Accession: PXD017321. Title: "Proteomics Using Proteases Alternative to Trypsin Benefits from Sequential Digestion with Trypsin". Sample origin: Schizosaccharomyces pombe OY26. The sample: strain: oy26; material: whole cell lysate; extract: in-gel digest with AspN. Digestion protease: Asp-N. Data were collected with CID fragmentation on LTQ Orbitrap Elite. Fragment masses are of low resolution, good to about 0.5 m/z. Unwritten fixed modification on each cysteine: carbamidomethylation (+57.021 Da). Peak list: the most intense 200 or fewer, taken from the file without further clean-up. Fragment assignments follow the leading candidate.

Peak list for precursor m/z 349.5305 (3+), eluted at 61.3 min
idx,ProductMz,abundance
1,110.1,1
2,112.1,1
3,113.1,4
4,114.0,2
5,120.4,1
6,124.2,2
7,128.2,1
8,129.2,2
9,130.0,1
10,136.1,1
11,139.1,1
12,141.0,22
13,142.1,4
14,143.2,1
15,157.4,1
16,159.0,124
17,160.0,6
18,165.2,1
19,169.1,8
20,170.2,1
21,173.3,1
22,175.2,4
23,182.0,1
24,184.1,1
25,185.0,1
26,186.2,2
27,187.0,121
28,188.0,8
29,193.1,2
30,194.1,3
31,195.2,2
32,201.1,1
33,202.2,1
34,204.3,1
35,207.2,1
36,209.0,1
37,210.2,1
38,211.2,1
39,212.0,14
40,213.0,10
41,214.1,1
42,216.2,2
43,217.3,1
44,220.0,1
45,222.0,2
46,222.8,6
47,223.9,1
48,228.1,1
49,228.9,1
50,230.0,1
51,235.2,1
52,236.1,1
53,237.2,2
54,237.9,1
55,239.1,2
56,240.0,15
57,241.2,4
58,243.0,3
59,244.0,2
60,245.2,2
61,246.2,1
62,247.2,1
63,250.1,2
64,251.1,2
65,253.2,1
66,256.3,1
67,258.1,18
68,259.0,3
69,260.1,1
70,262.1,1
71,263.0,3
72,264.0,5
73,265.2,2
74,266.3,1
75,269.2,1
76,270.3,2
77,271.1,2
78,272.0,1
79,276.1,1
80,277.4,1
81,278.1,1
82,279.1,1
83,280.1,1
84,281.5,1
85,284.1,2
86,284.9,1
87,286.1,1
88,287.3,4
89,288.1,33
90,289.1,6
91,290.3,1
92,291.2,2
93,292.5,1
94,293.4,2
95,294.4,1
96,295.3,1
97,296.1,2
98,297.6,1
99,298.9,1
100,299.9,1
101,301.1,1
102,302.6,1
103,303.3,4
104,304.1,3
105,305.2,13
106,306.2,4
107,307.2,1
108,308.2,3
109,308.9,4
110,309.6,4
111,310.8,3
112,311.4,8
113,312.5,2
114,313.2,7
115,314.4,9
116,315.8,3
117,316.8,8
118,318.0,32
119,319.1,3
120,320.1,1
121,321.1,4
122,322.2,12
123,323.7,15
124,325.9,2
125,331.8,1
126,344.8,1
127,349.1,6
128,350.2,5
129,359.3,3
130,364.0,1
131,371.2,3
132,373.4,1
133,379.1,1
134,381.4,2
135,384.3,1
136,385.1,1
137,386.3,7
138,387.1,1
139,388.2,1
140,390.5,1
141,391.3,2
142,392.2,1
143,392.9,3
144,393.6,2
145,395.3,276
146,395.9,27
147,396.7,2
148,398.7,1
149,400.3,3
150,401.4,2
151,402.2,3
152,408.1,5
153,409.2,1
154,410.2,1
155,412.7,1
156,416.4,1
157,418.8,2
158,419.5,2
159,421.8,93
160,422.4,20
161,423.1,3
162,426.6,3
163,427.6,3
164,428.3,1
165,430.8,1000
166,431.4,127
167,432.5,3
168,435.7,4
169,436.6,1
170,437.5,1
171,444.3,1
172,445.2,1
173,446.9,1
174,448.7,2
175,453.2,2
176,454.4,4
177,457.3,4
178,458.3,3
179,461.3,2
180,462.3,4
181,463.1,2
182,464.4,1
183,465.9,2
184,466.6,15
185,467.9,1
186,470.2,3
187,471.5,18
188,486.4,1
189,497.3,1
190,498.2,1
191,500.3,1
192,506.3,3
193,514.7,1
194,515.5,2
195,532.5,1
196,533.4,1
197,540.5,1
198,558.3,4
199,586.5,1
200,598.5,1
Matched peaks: 159.0 a2 | 187.0 b2 | 395.3 y6++ | 421.8 y7-H2O++ | 430.8 y7++
Putative peptide: DAATLMRIR, high, 99%
PTMs: none
Theoretical neutral mass: 1045.5702 Da
Intensity explained: 68%
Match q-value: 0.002
Protein match: DNA-directed RNA polymerase I subunit rpa1 (rpa1, P15398)
Taxon: Schizosaccharomyces pombe
Precursor neutral mass: 1045.570 Da
Residues the ladder does not order: D1-A2, T4-R9